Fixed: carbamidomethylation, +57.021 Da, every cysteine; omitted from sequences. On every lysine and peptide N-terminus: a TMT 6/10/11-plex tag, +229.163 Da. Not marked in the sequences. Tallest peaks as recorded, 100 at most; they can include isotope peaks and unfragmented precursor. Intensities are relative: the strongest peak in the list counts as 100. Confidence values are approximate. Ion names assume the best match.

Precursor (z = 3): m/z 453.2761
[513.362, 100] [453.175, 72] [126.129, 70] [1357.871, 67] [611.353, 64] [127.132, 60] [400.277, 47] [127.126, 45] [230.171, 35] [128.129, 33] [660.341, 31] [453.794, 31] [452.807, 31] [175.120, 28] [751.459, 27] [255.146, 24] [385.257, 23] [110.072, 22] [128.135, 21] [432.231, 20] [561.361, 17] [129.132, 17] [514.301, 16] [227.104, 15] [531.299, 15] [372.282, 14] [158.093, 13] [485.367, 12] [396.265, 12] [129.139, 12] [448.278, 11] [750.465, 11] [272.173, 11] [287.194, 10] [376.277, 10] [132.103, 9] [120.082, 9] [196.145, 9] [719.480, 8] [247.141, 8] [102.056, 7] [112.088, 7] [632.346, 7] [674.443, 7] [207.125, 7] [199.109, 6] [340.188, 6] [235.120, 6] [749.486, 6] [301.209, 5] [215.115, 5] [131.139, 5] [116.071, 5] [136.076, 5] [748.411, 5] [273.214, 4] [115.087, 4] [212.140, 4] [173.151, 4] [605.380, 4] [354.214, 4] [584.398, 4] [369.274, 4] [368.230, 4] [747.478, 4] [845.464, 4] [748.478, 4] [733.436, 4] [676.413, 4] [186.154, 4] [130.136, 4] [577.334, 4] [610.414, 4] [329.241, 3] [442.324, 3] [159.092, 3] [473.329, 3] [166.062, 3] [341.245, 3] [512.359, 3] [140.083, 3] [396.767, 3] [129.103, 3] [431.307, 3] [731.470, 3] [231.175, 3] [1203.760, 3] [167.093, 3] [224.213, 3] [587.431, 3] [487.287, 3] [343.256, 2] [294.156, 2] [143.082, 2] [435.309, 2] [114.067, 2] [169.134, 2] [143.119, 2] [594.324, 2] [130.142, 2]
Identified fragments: 175.120 y1+ | 272.173 y2+ | 385.257 y3+ | 514.301 y4+ | 611.353 y5+ | 748.411 y6+ | 845.464 y7+ | 287.194 b1+ | 400.277 b2+ | 513.362 b3+ | 610.414 b4+ | 747.478 b5+ | 487.287 b7++ | 158.093 y1-NH3+ | 255.146 y2-NH3+ | 368.230 y3-NH3+ | 594.324 y5-NH3+ | 372.282 a2+ | 485.367 a3+ | 719.480 a5+ | 199.109 int. PE-CO | 207.125 int. PH-CO | 227.104 int. PE | 235.120 int. PH | 340.188 int. PEL | 102.056 E immonium | 110.072 H immonium | 112.088 R-NH3 immonium | 230.171 whole tag | 126.129 reporter | 127.126 reporter | 127.132 reporter | 128.129 reporter | 128.135 reporter | 129.132 reporter | 129.139 reporter | 130.136 reporter | 130.142 reporter | 131.139 reporter | 231.175 whole tag isotope
Leading candidate: GLLPHPELPR
Confidence: confident, 99%
Modified residues: only the fixed ones; Calculated monoisotopic mass: 1356.8081 Da; Precursor mass error: -1.2 ppm; Matched intensity: 59%; Cleavages seen: 9 of 9; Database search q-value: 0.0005; From protein: FAD-binding protein (glcD1, Q0K752); Protein's organism: Cupriavidus necator; Observed mass: 1356.806 Da

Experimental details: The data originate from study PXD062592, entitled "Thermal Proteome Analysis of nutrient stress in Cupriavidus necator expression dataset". Sampled organism(s): Cupriavidus necator H16. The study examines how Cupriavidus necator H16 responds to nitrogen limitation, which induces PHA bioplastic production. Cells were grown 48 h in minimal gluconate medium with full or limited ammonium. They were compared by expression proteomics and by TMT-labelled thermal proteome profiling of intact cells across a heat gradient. Sample conditions: strain: H16; material: cells. Peptides were produced with trypsin as the protease. The instrument used was Q Exactive. Fragments with a clear isotope pattern were recalculated as singly charged ions.